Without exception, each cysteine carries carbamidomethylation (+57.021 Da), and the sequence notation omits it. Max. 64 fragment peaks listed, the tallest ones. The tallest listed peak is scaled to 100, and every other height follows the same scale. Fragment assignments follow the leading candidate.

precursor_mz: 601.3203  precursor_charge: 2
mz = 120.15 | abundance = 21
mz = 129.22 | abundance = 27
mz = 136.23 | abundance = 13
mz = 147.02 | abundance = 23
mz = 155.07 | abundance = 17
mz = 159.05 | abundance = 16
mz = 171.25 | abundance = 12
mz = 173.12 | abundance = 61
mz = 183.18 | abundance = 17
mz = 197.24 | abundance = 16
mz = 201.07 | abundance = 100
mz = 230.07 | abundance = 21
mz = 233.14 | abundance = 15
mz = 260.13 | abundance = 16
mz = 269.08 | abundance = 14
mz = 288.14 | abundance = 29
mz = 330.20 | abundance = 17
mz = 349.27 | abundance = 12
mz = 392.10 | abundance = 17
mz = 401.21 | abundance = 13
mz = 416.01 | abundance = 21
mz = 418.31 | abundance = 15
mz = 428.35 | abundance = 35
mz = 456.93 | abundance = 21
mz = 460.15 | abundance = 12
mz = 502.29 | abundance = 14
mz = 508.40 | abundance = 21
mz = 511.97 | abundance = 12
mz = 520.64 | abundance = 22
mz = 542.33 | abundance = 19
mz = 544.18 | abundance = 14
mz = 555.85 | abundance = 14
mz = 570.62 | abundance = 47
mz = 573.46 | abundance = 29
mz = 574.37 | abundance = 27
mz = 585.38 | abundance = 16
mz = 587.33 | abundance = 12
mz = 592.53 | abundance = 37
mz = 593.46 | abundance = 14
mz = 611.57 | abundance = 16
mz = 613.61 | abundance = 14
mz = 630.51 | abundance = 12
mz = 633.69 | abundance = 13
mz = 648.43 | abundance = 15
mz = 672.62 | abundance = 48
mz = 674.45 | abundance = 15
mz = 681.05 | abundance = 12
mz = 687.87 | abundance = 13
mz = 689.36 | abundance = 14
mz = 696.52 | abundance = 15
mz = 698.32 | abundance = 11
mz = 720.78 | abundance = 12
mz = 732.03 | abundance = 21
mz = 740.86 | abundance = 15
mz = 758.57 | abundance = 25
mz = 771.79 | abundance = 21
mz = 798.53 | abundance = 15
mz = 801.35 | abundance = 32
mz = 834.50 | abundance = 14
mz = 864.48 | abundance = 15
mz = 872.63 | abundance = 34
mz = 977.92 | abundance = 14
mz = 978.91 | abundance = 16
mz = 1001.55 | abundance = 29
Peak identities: 147.02 = y1; 260.13 = y2; 573.46 = y5; 672.62 = y6; 801.35 = y7; 872.63 = y8; 1001.55 = y9; 201.07 = b2; 330.20 = b3; 401.21 = b4; 129.22 = y1-H2O; 183.18 = b2-H2O; 173.12 = a2; 592.53 = p-H2O^2+
Top hit: AEEAEVEALLK - 0.99
Theoretical neutral mass: 1200.6238 Da
Mass error: +1.9 ppm
Explained intensity: 36%
Cleavages seen: 7 of 10
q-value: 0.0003
From protein: Cytochrome c-type biogenesis protein (cycL, A0A1S1P300)
Residues: 141-151
Protein's organism: Methylorubrum extorquens
Precursor neutral mass: 1200.626 Da
Order not fixed by the main ion series: A1-E2, E7-L9

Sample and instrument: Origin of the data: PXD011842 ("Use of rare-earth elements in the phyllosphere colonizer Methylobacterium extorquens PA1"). The sample is from Methylorubrum extorquens PA1. The sample: strain: PA1; material: bacterial cells. Protease for the digest: trypsin. Fragmentation: HCD; instrument: Orbitrap Fusion. Fragment masses are of low resolution, good to about 0.5 m/z.